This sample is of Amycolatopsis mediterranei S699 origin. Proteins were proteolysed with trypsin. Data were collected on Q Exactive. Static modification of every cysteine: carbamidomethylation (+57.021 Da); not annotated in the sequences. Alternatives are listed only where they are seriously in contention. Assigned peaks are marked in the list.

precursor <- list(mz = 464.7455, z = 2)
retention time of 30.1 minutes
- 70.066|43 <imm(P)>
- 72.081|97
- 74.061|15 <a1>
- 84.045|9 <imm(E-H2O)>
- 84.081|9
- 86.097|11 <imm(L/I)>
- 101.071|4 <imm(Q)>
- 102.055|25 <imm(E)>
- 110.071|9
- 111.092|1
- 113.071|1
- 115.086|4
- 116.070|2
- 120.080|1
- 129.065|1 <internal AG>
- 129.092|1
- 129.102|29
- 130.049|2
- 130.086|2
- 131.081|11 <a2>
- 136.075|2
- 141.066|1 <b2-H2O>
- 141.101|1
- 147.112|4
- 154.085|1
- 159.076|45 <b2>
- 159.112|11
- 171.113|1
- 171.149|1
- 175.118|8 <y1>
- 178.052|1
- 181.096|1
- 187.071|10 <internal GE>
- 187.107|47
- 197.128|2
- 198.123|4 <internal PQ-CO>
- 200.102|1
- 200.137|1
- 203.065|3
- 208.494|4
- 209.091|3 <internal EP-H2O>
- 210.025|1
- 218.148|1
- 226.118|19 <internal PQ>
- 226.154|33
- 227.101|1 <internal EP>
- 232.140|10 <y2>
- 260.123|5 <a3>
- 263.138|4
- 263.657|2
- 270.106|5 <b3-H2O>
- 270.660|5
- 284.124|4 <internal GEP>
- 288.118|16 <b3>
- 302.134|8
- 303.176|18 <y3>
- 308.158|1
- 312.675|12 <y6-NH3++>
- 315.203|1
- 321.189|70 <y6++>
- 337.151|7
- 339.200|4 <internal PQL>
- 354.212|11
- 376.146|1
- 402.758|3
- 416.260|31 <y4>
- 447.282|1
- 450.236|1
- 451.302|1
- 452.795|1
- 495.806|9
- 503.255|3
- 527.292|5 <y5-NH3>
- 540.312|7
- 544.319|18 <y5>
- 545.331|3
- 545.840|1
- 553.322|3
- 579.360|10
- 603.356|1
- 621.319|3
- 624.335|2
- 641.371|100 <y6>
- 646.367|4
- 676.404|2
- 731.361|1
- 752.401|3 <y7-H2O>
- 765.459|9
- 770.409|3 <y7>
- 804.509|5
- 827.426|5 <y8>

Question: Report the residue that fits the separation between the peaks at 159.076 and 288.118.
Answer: Observed 129.042, residue mass 129.043, matched to glutamate (E).

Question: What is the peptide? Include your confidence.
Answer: TGEPQLAGR (99%)

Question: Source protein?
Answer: O-methyltransferase family protein (RAM_27730, A0A9R0UAS4), residues 118 to 126.

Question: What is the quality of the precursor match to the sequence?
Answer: With a calculated m/z of 464.7460, the error comes to -1.0 ppm.

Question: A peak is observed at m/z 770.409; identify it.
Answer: At m/z 770.409: y7, corresponding to the last 7 residues (EPQLAGR), charge 1+.